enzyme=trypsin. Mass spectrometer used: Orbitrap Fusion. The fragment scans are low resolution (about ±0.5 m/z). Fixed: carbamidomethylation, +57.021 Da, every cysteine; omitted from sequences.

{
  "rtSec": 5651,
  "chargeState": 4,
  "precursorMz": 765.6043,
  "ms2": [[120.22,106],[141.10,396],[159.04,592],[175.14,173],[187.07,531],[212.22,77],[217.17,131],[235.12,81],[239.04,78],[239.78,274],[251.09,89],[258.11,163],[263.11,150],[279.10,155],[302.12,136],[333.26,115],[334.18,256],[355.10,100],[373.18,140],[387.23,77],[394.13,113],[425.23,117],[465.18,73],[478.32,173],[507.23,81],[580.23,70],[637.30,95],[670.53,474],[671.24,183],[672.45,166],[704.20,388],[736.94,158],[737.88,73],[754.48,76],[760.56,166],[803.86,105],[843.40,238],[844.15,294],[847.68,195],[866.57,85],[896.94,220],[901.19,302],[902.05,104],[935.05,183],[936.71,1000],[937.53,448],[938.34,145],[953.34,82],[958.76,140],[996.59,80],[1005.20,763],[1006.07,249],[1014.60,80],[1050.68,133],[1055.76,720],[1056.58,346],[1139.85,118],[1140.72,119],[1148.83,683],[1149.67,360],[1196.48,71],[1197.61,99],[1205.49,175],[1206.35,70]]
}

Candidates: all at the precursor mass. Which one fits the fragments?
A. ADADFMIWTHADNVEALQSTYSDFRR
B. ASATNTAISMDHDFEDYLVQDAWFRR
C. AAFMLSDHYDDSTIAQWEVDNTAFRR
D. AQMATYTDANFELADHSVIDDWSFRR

A = ADADFMIWTHADNVEALQSTYSDFRR. Matched b and y ions: 27 for A, 9 for B, 9 for C and 8 for D.

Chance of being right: 99%
Ion assignments: {"120.22": "imm(F)", "159.04": "imm(W)", "175.14": "y1", "187.07": "b2", "239.78": "y3^2", "258.11": "b3", "355.10": "b4-18", "373.18": "b4", "478.32": "y3", "580.23": "y9^2", "670.53": "y17^3", "704.20": "y18^3", "803.86": "y20^3", "843.40": "y6", "847.68": "y21^3", "901.19": "y15^2", "935.05": "y23^3", "936.71": "y16^2", "958.76": "y24^3", "1005.20": "y17^2", "1055.76": "y18^2", "1148.83": "y19^2", "1205.49": "y20^2"}